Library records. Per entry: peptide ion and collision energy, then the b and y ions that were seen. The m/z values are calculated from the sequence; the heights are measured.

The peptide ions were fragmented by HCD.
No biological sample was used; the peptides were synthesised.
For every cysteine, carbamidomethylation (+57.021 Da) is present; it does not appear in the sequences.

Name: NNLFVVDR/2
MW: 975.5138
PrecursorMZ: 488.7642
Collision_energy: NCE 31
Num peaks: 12
175.1190 29 y1
229.0931 54 b2
290.1459 6 y2
318.1792 2 y5++
342.1772 16 b3
374.7213 1 y6++
389.2143 20 y3
488.2827 100 y4
635.3511 66 y5
687.3824 1 b6
748.4352 27 y6
862.4781 2 y7

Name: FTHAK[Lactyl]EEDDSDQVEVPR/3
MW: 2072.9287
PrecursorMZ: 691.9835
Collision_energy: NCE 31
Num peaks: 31
175.1190 55 y1
229.1133 7 b4++
249.1234 2 b2
272.1717 50 y2
300.1792 19 y5++
371.2401 36 y3
386.1823 4 b3
393.6927 7 b6++
457.2194 18 b4
458.2140 18 b7++
500.2827 100 y4
515.7274 7 b8++
522.7515 2 y9++
599.3511 70 y5
616.7570 3 b10++
657.3355 16 b5
727.4097 12 y6
738.2997 8 b12++
786.3781 21 b6
842.4366 13 y7
844.8841 2 y14++
852.3552 2 b14++
915.4207 6 b7
929.4687 11 y8
1030.4476 17 b8
1044.4956 9 y9
1145.4746 14 b9
1232.5066 1 b10
1347.5336 8 b11
1475.5922 4 b12
1703.7031 3 b14

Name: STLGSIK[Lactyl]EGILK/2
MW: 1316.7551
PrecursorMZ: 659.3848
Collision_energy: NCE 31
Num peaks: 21
147.1128 100 y1
189.0870 43 b2
260.1969 27 y2
302.1711 15 b3
359.1925 20 b4
380.2342 3 y6++
430.3024 17 y4
446.2245 4 b5
480.2922 7 y8++
508.8029 3 y9++
559.3086 11 b6
559.3450 19 y5
565.3450 11 y10++
586.3321 9 b11++
759.4611 43 y6
872.5452 35 y7
888.4673 2 b8
959.5771 11 y8
1016.5986 54 y9
1058.5729 6 b10
1129.6827 23 y10

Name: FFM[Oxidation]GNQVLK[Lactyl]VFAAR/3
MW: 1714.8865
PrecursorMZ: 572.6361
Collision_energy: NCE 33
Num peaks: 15
175.1190 38 y1
246.1561 7 y2
317.1932 28 y3
382.2267 9 y6++
438.7687 5 y7++
442.1795 27 b3
464.2616 83 y4
563.3300 98 y5
613.2439 13 b5
741.3025 34 b6
763.4461 100 y6
840.3709 20 b7
876.5302 67 y7
953.4550 13 b8
975.5986 10 y8

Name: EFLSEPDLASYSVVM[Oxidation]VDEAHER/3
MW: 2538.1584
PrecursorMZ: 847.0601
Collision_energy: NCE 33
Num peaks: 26
175.1190 48 y1
277.1183 100 b2
304.1616 16 y2
390.2024 12 b3
441.2205 51 y3
477.2344 6 b4
501.7191 8 y8++
512.2576 24 y4
551.2533 9 y9++
606.2770 4 b5
641.3002 48 y5
644.3035 5 y11++
725.8352 5 y12++
756.3271 51 y6
769.3512 13 y13++
804.8698 7 y14++
855.3955 39 y7
861.4118 11 y15++
967.4517 47 y17++
1002.4309 55 y8
1101.4994 73 y9
1200.5677 37 y10
1287.5997 67 y11
1450.6631 38 y12
1537.6952 49 y13
1608.7323 19 y14

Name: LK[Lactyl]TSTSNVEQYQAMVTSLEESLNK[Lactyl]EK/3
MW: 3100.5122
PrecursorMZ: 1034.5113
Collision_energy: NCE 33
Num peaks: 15
147.1128 95 y1
314.2074 66 b2
415.2551 47 b3
603.3348 43 b5
703.3985 100 y5
761.8728 68 b13++
790.4305 48 y6
1035.5066 54 y17++
1048.5157 54 y8
1161.5997 40 y9
1248.6318 82 y10
1323.6427 49 b11
1349.6794 67 y11
1448.7479 69 y12
1579.7883 43 y13

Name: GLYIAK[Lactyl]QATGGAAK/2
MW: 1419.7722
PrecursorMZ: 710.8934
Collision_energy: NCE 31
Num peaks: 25
147.1128 28 y1
171.1128 38 b2
218.1499 10 y2
289.1870 6 y3
334.1761 82 b3
346.2085 10 y4
403.2299 21 y5
447.2602 3 b4
452.2484 9 y9++
459.2582 3 b8++
487.7669 2 y10++
504.2776 21 y6
518.2973 15 b5
544.3090 5 y11++
575.3148 21 y7
625.8406 4 y12++
703.3734 37 y8
718.4134 4 b6
846.4720 3 b7
903.4894 19 y9
917.5091 2 b8
974.5266 100 y10
1087.6106 28 y11
1250.6740 10 y12
1274.6740 1 b13

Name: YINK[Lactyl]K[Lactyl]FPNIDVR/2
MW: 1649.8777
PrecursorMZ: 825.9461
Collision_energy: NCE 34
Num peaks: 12
175.1190 58 y1
274.1874 100 y2
277.1547 20 b2
389.2143 13 y3
391.1976 8 b3
591.3137 17 b4
713.3940 90 y6
791.4298 6 b5
860.4625 96 y7
1060.5786 53 y8
1260.6947 12 y9
1374.7375 20 y10

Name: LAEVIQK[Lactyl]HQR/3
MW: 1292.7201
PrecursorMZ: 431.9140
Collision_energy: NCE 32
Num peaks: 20
175.1190 42 y1
185.1284 69 b2
220.6219 2 y3++
303.1775 36 y2
314.1711 11 b3
320.6799 3 y4++
384.7092 22 y5++
413.2395 13 b4
440.2365 43 y3
441.2512 67 y6++
490.7854 59 y7++
526.3235 1 b5
555.3067 71 y8++
590.8253 100 y9++
640.3525 45 y4
654.3821 1 b6
768.4111 73 y5
881.4952 48 y6
980.5636 9 y7
1109.6062 1 y8

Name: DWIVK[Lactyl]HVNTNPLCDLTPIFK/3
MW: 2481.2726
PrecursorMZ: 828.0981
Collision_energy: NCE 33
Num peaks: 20
147.1128 11 y1
294.1812 43 y2
302.1135 88 b2
407.2653 4 y3
415.1976 28 b3
504.3181 100 y4
514.2660 10 b4
532.7798 2 b8++
583.3036 3 b9++
605.3657 21 y5
688.8515 3 b11++
714.3821 9 b5
718.4498 15 y6
833.4767 21 y7
851.4410 16 b6
950.5094 24 b7
985.0142 5 y16++
1064.5524 14 b8
1165.6000 7 b9
1279.6429 34 b10

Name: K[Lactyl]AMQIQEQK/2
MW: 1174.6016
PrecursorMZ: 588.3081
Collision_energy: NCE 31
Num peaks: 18
147.1128 64 y1
272.1605 72 b2
275.1714 15 y2
323.1819 3 y5++
403.2010 44 b3
404.2140 23 y3
451.2260 1 b7++
452.7315 6 y7++
515.2553 12 b8++
531.2595 19 b4
532.2725 28 y4
644.3436 12 b5
645.3566 41 y5
772.4022 5 b6
773.4152 28 y6
901.4448 7 b7
904.4557 100 y7
975.4928 31 y8

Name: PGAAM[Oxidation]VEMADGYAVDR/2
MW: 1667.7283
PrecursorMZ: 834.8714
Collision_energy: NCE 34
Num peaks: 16
155.0815 33 b2
175.1190 100 y1
226.1186 98 b3
290.1459 11 y2
297.1557 80 b4
389.2143 13 y3
444.1911 10 b5
460.2514 14 y4
680.3362 89 y6
795.3632 34 y7
866.4003 51 y8
997.4407 33 y9
1126.4834 57 y10
1225.5518 36 y11
1372.5872 15 y12
1379.5970 16 b14

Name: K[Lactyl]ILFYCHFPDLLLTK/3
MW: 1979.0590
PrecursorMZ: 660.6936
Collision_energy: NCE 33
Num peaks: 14
147.1128 45 y1
248.1605 73 y2
314.2074 68 b2
361.2445 38 y3
427.2915 27 b3
474.3286 22 y4
542.3135 16 y9++
574.3599 7 b4
587.4127 21 y5
702.4396 7 y6
737.4232 7 b5
799.4924 100 y7
946.5608 47 y8
1083.6198 29 y9